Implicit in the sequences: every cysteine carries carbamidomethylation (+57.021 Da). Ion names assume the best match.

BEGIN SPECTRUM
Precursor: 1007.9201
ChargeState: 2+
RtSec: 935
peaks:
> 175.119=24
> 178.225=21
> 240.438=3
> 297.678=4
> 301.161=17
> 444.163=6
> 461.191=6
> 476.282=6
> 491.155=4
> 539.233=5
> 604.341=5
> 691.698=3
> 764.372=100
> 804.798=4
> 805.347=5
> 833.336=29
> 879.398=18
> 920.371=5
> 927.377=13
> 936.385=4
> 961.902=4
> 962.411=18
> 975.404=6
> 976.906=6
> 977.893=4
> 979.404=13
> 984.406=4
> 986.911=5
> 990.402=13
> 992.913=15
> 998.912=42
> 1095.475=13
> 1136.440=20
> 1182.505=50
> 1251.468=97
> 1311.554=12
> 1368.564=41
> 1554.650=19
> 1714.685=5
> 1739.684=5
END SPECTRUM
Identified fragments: 175.119 is y1; 301.161 is b3; 444.163 is b4-NH3; 461.191 is b4; 476.282 is y4; 491.155 is int(DCQS); 539.233 is y9-H2O++; 604.341 is y5; 764.372 is y6; 804.798 is b14-H2O++; 833.336 is b7; 879.398 is y7; 920.371 is b8; 927.377 is y15-NH3++; 979.404 is y16++; 998.912 is precursor-H2O++; 1095.475 is y9; 1136.440 is b10; 1182.505 is y10; 1251.468 is b11; 1311.554 is y11; 1368.564 is y12; 1554.650 is y13; 1714.685 is y14; 1739.684 is b15
Ranking:
1) GSRCWGESSEDCQSLTR (prob. 99%)
Calculated monoisotopic mass: 2013.8269 Da
Error: -0.6 ppm
Explained intensity: 83%
Bond coverage: 13 of 16
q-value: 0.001
From protein: Receptor tyrosine-protein kinase erbB-2 (ERBB2, P04626)
Location: 201-217
Species: Homo sapiens
Neutral mass: 2013.826 Da

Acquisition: The sample is from Homo sapiens. Sample conditions: material: ErbB2 immunoprecipitate, gel band. The protein sample was treated with trypsin for digestion. Instrument: Orbitrap Fusion, HCD.